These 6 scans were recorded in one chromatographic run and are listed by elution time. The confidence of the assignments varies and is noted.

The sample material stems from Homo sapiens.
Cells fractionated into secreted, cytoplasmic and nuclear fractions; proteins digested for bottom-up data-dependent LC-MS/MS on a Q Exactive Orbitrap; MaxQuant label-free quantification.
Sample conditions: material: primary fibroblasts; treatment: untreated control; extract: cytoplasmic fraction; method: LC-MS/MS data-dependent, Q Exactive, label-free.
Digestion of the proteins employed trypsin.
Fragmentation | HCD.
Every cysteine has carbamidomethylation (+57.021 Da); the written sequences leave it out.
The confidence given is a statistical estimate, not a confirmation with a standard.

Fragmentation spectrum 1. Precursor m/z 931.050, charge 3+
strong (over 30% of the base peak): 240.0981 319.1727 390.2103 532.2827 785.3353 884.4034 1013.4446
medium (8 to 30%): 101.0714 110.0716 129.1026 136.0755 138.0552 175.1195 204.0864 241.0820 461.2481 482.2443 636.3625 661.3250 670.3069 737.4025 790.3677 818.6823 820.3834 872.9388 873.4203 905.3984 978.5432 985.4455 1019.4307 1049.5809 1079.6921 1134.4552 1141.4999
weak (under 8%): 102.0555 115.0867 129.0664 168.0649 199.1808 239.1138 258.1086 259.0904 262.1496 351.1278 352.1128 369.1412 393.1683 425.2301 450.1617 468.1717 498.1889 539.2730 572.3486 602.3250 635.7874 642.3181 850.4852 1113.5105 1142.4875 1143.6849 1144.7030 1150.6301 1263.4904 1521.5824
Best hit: RGGPGGGMDVEQQ(deam)EEEDNDEEAAAGSR
Estimated probability: 50%
Other possibilities: RGGPGGGMDVEQ(deam)QEEEDNDEEAAAGSR [45%]
The site of the modification is ambiguous.
Organism: Homo sapiens
Fragment ions for the first candidate: 101.0714 is immonium Q, 102.0555 is immonium E, 129.0664 is int(AG), 175.1195 is y1, 240.0981 is int(EQ-H2O), 241.0820 is int(Q(deam)E-H2O), 258.1086 is int(EQ), 259.0904 is int(Q(deam)E), 262.1496 is y2, 319.1727 is y3, 390.2103 is y4, 393.1683 is b9(2+), 425.2301 is b5, 461.2481 is y5, 482.2443 is b6, 532.2827 is y6, 539.2730 is b7, 635.7874 is b13(2+), 661.3250 is y7, 670.3069 is b8, 785.3353 is b9, 790.3677 is y8, 884.4034 is b10, 905.3984 is y9, 985.4455 is a11, 1013.4446 is b11, 1019.4307 is y10, 1113.5105 is a12, 1134.4552 is y11, 1141.4999 is b12, 1263.4904 is y12, 1521.5824 is y14

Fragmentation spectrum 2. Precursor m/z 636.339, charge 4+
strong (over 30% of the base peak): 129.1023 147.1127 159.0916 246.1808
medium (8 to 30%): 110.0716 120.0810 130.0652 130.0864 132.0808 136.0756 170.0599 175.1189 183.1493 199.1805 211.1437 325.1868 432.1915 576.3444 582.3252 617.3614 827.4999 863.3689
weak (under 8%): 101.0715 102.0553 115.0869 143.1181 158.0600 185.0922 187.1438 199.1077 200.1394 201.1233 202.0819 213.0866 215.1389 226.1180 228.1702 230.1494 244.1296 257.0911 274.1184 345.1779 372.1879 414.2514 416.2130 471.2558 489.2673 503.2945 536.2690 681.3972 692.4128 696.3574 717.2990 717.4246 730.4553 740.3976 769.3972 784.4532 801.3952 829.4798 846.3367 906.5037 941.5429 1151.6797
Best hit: WSNAKM(ox)EIATKDPLNPIKQDVK
Estimated probability: 90%
Modified residues: oxidation on M6
Organism: Homo sapiens
Fragment ions: 101.0715 is immonium Q, 102.0553 is immonium E, 129.1023 is y1-H2O, 130.0864 is y1-NH3, 147.1127 is y1, 159.0916 is immonium W, 228.1702 is y2-H2O, 246.1808 is y2, 274.1184 is b2, 325.1868 is int(PLN), 345.1779 is int(TKD), 372.1879 is int(KQD), 414.2514 is y7(2+), 416.2130 is int(ATKD), 432.1915 is b7(2+), 471.2558 is y4-H2O, 489.2673 is y4, 576.3444 is y10(2+), 582.3252 is int(PIKQD), 617.3614 is y5, 681.3972 is int(PIKQDV), 717.2990 is b6-NH3, 801.3952 is b14(2+), 827.4999 is y7, 846.3367 is b7-NH3, 863.3689 is b7, 941.5429 is y8, 1151.6797 is y10

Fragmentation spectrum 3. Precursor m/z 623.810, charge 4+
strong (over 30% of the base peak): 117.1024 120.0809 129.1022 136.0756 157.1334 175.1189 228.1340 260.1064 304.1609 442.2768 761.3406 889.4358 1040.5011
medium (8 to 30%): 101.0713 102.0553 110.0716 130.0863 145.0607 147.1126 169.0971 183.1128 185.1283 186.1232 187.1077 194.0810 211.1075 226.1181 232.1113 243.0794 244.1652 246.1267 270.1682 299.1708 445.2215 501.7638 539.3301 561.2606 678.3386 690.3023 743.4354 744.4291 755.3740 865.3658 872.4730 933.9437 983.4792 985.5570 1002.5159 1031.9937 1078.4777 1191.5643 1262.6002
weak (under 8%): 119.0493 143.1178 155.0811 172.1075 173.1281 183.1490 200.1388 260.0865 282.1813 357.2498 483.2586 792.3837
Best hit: VQAINVSSRFEEEIKAEQEER selected as M+1
Estimated probability: 55%
Other possibilities: VQAIN(deam)VSSRFEEEIKAEQEER [35%]
Organism: Homo sapiens
Fragment ions for the first candidate: 101.0713 is immonium Q, 102.0553 is immonium E, 120.0809 is immonium F, 175.1189 is y1, 200.1388 is a2, 211.1075 is b2-NH3, 228.1340 is b2, 299.1708 is b3, 304.1609 is y2, 445.2215 is y7(2+), 501.7638 is y8(2+), 561.2606 is y4, 690.3023 is y5, 755.3740 is y19(3+), 761.3406 is y6, 889.4358 is y7, 933.9437 is y15(2+), 983.4792 is y16(2+), 1002.5159 is y8, 1031.9937 is y17-NH3(2+), 1040.5011 is y17(2+)

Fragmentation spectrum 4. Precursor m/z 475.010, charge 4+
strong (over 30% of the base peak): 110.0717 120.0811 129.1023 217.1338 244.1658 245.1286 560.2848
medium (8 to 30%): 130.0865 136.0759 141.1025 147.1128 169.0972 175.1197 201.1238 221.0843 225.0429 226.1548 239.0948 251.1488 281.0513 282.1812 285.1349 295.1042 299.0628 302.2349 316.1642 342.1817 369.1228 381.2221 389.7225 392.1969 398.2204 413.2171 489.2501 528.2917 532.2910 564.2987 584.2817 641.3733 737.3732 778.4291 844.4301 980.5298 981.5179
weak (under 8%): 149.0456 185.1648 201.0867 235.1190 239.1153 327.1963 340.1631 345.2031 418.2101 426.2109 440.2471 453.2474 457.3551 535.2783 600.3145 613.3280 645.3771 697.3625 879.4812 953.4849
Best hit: FPFPALPFTTHLFHPK
Estimated probability: 99%
Modified residues: none
Organism: Homo sapiens
Fragment ions: 110.0717 is immonium H, 120.0811 is immonium F, 129.1023 is y1-H2O, 130.0865 is y1-NH3, 141.1025 is int(PA-CO), 147.1128 is y1, 169.0972 is int(PA), 217.1338 is a2, 226.1548 is y2-H2O, 235.1190 is int(HP), 239.1153 is int(TH), 244.1658 is y2, 245.1286 is b2, 251.1488 is int(HL), 282.1812 is int(PAL), 285.1349 is int(FH), 316.1642 is int(FPA), 340.1631 is int(TTH), 342.1817 is int(PFP), 381.2221 is y3, 389.7225 is y6(2+), 392.1969 is b3, 398.2204 is int(HLF), 413.2171 is int(PFPA), 440.2471 is y7(2+), 453.2474 is int(TTHL), 489.2501 is b4, 528.2917 is y4, 532.2910 is a5, 535.2783 is int(HLFH), 560.2848 is b5, 564.2987 is y9(2+), 584.2817 is int(PFTTH), 641.3733 is y5, 697.3625 is int(PFTTHL), 778.4291 is y6, 879.4812 is y7, 980.5298 is y8

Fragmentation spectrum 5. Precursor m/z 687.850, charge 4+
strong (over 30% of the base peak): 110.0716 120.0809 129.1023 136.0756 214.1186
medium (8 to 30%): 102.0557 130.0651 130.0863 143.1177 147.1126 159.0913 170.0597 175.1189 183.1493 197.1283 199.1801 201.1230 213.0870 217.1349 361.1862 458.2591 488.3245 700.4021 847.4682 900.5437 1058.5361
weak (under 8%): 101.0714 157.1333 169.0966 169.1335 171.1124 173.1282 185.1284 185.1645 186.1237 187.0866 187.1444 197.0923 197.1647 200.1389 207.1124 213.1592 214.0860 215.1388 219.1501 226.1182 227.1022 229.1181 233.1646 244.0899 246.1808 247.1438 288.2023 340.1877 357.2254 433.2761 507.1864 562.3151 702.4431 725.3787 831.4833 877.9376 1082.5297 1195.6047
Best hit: KFVIPDFM(ox)SFTSHIDELYESAKK
Estimated probability: 90%
Modified residues: oxidation on M8
Organism: Homo sapiens
Fragment ions: 102.0557 is immonium E, 110.0716 is immonium H, 120.0809 is immonium F, 129.1023 is y1-H2O, 130.0863 is y1-NH3, 136.0756 is immonium Y, 147.1126 is y1, 357.2254 is b3-H2O, 433.2761 is y4, 488.3245 is b4, 507.1864 is int(PDFM(ox)), 562.3151 is y5, 700.4021 is b6, 725.3787 is y6, 847.4682 is b7, 877.9376 is y15(2+), 1082.5297 is y9, 1195.6047 is y10

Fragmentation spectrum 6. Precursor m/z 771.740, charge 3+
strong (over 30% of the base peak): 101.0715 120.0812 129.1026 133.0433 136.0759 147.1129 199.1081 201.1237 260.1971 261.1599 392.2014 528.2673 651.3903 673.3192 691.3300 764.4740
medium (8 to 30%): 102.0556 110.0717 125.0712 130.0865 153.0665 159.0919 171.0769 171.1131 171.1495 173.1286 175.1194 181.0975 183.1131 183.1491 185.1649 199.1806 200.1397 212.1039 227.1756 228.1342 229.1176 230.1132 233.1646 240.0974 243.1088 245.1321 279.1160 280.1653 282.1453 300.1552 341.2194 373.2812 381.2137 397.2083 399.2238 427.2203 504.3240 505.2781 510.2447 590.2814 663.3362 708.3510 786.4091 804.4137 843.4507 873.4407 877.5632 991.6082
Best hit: TPTVEYICTQQNILFMLLK selected as M+1
Estimated probability: 90%
Modified residues: only the fixed ones
Organism: Homo sapiens
Fragment ions: 101.0715 is immonium Q, 102.0556 is immonium E, 120.0812 is immonium F, 129.1026 is y1-H2O, 130.0865 is y1-NH3, 133.0433 is immonium C(cam), 136.0759 is immonium Y, 147.1129 is y1, 171.1131 is a2, 173.1286 is int(TV-CO), 181.0975 is b2-H2O, 183.1131 is int(TV-H2O), 199.1081 is b2, 199.1806 is int(IL-CO), 200.1397 is int(NI-CO), 201.1237 is int(TV), 212.1039 is int(TQ-H2O), 227.1756 is int(IL), 228.1342 is int(NI), 229.1176 is int(VE), 230.1132 is int(TQ), 233.1646 is int(LF-CO), 243.1088 is int(QN), 245.1321 is int(ML), 260.1971 is y2, 261.1599 is int(LF), 279.1160 is int(FM), 282.1453 is b3-H2O, 300.1552 is b3, 341.2194 is int(NIL), 373.2812 is y3, 381.2137 is b4-H2O, 392.2014 is int(LFM), 399.2238 is b4, 427.2203 is int(PTVE), 504.3240 is y4, 528.2673 is b5, 590.2814 is int(PTVEY), 651.3903 is y5, 663.3362 is a6, 673.3192 is b6-H2O, 691.3300 is b6, 764.4740 is y6, 786.4091 is b7-H2O, 804.4137 is b7, 877.5632 is y7, 991.6082 is y8